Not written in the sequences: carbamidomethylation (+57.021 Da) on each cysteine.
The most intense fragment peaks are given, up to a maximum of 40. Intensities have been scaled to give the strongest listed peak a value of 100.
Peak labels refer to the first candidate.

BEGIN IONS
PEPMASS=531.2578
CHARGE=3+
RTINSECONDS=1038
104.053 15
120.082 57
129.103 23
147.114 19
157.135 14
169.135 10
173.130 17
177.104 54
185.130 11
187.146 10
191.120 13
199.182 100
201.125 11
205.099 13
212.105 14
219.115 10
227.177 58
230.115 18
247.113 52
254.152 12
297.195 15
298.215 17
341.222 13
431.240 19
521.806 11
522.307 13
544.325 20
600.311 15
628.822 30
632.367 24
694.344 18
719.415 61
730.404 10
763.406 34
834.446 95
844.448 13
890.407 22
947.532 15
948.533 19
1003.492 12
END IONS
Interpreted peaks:
147.11: y1 +K
890.41: y7
1003.49: y8 +I
600.31: y10^2 +PV
628.82: y11^2 +G
694.34: y12^2 +M
205.10: b2 +GF
129.10: y1-H2O
177.10: a2
254.15: internal GPV
104.05: immonium M
120.08: immonium F
Rank 1: GFMGPVIHEQSFDK (confidence 0.80)

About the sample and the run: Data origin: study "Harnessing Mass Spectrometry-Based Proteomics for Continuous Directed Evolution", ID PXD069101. The sample under study is from Saccharomyces cerevisiae. Recorded for this sample: method: nano C18 LC, Orbitrap Fusion DDA, label-free. Proteins were proteolysed with trypsin. MS2 fragmentation method: HCD.